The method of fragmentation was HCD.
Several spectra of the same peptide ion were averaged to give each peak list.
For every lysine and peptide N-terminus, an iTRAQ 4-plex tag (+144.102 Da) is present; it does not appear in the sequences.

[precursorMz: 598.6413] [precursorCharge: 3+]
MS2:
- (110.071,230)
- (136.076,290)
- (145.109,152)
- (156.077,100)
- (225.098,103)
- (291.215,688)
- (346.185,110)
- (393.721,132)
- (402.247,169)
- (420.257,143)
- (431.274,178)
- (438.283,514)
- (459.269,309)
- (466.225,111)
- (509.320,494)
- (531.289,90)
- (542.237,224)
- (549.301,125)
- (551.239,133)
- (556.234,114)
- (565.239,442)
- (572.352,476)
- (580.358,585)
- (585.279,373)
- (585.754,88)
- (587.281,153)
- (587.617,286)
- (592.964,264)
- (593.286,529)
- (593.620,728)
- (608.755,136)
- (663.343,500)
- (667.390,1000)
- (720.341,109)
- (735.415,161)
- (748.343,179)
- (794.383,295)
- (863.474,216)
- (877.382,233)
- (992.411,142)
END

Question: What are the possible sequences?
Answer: SNLLYQHMNEEK, probability 0.99

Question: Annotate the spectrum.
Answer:
291.22  y1
663.34  y4
572.35  b4
459.27  b3
794.38  y5
136.08  imm Y
592.96  p-NH3+++
110.07  imm H
863.47  b6
431.27  a3
402.25  y2-H2O
735.42  b5
145.11  cleaved tag
420.26  y2
549.30  y3
466.23  y6++
346.19  b2
531.29  y3-H2O

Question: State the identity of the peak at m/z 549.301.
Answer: m/z 549.301 represents y3, namely the last 3 residues (EEK), charge 1+.